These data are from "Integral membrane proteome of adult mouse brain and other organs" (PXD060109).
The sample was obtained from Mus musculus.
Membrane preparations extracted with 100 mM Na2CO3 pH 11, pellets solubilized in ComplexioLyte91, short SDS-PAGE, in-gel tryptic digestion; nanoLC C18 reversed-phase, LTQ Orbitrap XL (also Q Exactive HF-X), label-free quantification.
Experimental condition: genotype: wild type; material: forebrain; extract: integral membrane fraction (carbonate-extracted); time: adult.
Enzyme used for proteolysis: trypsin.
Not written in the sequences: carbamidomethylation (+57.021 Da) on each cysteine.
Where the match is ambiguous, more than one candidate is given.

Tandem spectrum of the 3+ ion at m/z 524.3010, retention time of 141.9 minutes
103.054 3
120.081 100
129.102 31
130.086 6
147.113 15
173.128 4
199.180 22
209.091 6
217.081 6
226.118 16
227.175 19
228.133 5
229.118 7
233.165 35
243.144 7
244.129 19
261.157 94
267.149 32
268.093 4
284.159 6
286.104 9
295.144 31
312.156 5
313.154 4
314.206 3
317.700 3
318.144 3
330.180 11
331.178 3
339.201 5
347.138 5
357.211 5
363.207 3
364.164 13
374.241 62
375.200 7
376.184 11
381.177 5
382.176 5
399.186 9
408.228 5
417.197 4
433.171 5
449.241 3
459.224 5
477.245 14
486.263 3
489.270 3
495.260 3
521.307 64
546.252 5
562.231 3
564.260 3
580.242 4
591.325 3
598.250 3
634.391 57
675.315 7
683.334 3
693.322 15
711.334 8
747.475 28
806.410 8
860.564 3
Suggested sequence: FFIDTSIILFLNK [confident]
Modifications: none
Explained intensity: 76%
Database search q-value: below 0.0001
Taxon: Mus musculus
Observed mass: 1569.881 Da
Residues the ladder does not order: D4-S6
Labelled peaks: 120.081 is immonium F; 129.102 is y1-H2O; 130.086 is y1-NH3; 147.113 is y1; 199.180 is int(II-CO); 217.081 is int(DT); 227.175 is int(II); 228.133 is int(LN); 229.118 is int(ID); 243.144 is y2-H2O; 244.129 is y2-NH3; 261.157 is y2; 267.149 is a2; 295.144 is b2; 314.206 is int(SII); 317.700 is y5++; 357.211 is y3-NH3; 374.241 is y3; 375.200 is int(FLN); 376.184 is int(FID); 408.228 is b3; 417.197 is int(IDTS); 521.307 is y4; 634.391 is y5; 683.334 is a6; 693.322 is b6-H2O; 711.334 is b6; 747.475 is y6; 806.410 is b7-H2O; 860.564 is y7